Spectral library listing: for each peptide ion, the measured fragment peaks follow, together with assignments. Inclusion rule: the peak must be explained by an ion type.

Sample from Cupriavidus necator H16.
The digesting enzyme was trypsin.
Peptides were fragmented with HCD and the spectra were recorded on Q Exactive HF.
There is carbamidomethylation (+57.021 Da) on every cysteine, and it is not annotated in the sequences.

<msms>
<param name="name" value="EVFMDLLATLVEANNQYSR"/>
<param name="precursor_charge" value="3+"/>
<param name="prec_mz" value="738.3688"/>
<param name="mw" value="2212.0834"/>
<mz>175.119 185.165 187.144 199.181 201.124 211.108 213.160 215.139 227.175 229.118 262.151 342.202 358.177 360.158 376.187 394.143 425.214 489.217 507.226 536.246 553.273 604.240 622.252 667.316 735.338 764.333 781.359 830.413 835.368 848.423 852.396 919.460 963.427 964.416 981.439 984.481 1002.495 1020.506 1063.482 1080.508 1115.580 1193.591 1294.638 1348.659 1365.678</mz>
<y>0.10 0.06 0.06 0.07 0.57 0.10 0.05 0.07 0.05 0.36 0.16 0.10 0.20 0.06 0.08 0.23 0.20 0.04 0.05 0.04 0.15 0.13 0.05 0.19 0.15 0.09 0.50 0.08 0.08 0.13 0.63 0.08 0.07 0.21 1.00 0.05 0.16 0.08 0.10 0.59 0.05 0.13 0.11 0.04 0.09</y>
<ion>"y1+" "int. LV-CO" "int. TL-CO" "int. LL-CO" "a2+" "b2-H2O+" "int. LV" "int. TL" "int. LL" "b2+" "y2+" "int. DLL" "b3-H2O+" "int. MDL" "b3+" "int. FMD" "y3+" "b4-H2O+" "b4+" "y4-NH3+" "y4+" "b5-H2O+" "b5+" "y5+" "b6+" "y6-NH3+" "y6+" "b7-H2O+" "y7-NH3+" "b7+" "y7+" "b8+" "y8-H2O+" "y8-NH3+" "y8+" "y17-NH3++" "b9-H2O+" "b9+" "y9-NH3+" "y9+" "b10-H2O+" "y10+" "y11+" "y12-NH3+" "y12+"</ion>
</msms>
Estimated probability: 0.99

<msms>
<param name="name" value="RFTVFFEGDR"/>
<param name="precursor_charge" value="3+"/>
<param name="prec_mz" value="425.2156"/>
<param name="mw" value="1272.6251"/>
<mz>102.055 120.081 158.092 159.077 169.061 175.119 187.071 249.123 277.118 347.167 387.216 405.224 458.199 476.210 476.298 504.293 623.280 623.368 651.361 770.349 770.437 798.433</mz>
<y>0.07 1.00 0.03 0.04 0.04 0.16 0.06 0.03 0.02 0.19 0.02 0.10 0.05 0.23 0.14 0.24 0.20 0.10 0.19 0.05 0.03 0.02</y>
<ion>"Imm-E" "Imm-F" "y1-NH3+" "int. EG-CO" "int. EG-H2O" "y1+" "int. EG" "int. FT" "int. FE" "y3+" "b3-H2O+" "b3+" "y4-H2O+" "y4+" "a4+" "b4+" "y5+" "a5+" "b5+" "y6+" "a6+" "b6+"</ion>
</msms>
Estimated probability: 0.99

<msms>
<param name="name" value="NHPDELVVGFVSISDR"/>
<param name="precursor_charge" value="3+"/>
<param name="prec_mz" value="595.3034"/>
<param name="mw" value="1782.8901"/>
<mz>175.119 252.109 377.178 490.262 554.283 577.294 593.231 676.363 706.315 777.388 805.384 823.433 880.455 904.452 961.474 979.523 1108.545</mz>
<y>0.45 0.21 0.20 0.22 0.10 1.00 0.16 0.50 0.60 0.09 0.71 0.22 0.65 0.11 0.41 0.24 0.13</y>
<ion>"y1+" "b2+" "y3+" "y4+" "int. PDELV" "y5+" "b5+" "y6+" "b6+" "a7+" "b7+" "y7+" "y8+" "b8+" "b9+" "y9+" "b10+"</ion>
</msms>
Estimated probability: 0.99

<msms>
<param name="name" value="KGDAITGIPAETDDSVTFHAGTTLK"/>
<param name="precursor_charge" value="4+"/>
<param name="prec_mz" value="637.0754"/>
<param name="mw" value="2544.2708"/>
<mz>185.128 284.658 298.140 313.168 364.208 372.189 399.188 457.276 485.272 488.267 514.214 519.314 581.316 586.319 590.350 597.291 615.348 625.333 629.242 638.830 643.341 696.343 727.409 728.427 738.419 746.868 756.425 802.384 811.388 837.902 846.907 874.478 886.428 895.434 924.516 975.526 1074.593 1161.630 1276.656 1391.678 1492.726</mz>
<y>0.07 0.09 0.23 0.08 0.07 0.06 0.06 0.06 0.14 0.07 0.07 0.12 0.11 0.07 0.22 0.60 0.06 0.11 0.08 0.10 0.89 0.12 0.24 0.28 0.09 0.25 1.00 0.12 0.27 0.06 0.27 0.17 0.08 0.39 0.06 0.38 0.10 0.14 0.09 0.06 0.06</y>
<ion>"int. AI" "b6-H2O++" "int. PAE" "b7-H2O++" "y7++" "b4+" "int. PAET" "a5+" "b5+" "y9++" "int. PAETD" "y5+" "y11++" "b6+" "y6+" "y17+++" "a7+" "b7-H2O+" "int. PAETDD" "y12++" "b7+" "y13++" "y7+" "a8+" "b8-H2O+" "y14++" "b8+" "y15-H2O++" "y15++" "y16-H2O++" "y16++" "y8+" "y17-H2O++" "y17++" "b10+" "y9+" "y10+" "y11+" "y12+" "y13+" "y14+"</ion>
</msms>
Estimated probability: 0.99

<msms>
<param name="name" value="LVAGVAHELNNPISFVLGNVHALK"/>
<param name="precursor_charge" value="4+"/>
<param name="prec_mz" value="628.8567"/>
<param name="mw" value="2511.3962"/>
<mz>183.149 185.165 201.123 207.113 209.104 211.144 213.160 228.134 235.108 260.197 280.166 284.197 298.176 331.234 334.176 426.258 468.293 475.792 559.801 567.362 592.842 608.328 681.407 738.426 851.510 950.579 1004.562 1097.647 1101.571 1118.595 1184.679</mz>
<y>0.19 1.00 0.04 0.09 0.04 0.05 0.40 0.05 0.10 0.04 0.17 0.03 0.08 0.07 0.08 0.07 0.17 0.04 0.12 0.04 0.03 0.03 0.07 0.59 0.67 0.24 0.06 0.17 0.04 0.18 0.60</y>
<ion>"int. PI-CO" "a2+" "int. IS" "int. SF-CO" "int. AH" "int. PI" "b2+" "int. LN" "int. SF" "y2+" "int. PIS-H2O" "b3+" "int. PIS" "y3+" "int. SFV" "y8++" "y4+" "y9++" "b11++" "y5+" "y11++" "b12++" "y6+" "y7+" "y8+" "y9+" "b10+" "y10+" "b11-NH3+" "b11+" "y11+"</ion>
</msms>
Estimated probability: 0.99

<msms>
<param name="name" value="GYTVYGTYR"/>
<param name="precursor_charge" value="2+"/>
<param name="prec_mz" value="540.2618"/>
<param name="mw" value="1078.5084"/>
<mz>136.076 173.129 175.119 183.113 193.098 201.124 221.092 304.129 321.156 322.140 338.184 403.198 421.211 496.252 642.288 659.315 758.383 859.432</mz>
<y>0.42 0.27 0.21 0.10 0.54 0.12 0.21 0.37 0.05 0.20 0.06 0.10 0.04 0.41 0.04 1.00 0.30 0.25</y>
<ion>"Imm-Y" "int. TV-CO" "y1+" "int. TV-H2O" "a2+" "int. TV" "b2+" "b3-H2O+" "y2-NH3+" "b3+" "y2+" "b4-H2O+" "b4+" "y4+" "y5-NH3+" "y5+" "y6+" "y7+"</ion>
</msms>
Estimated probability: 0.99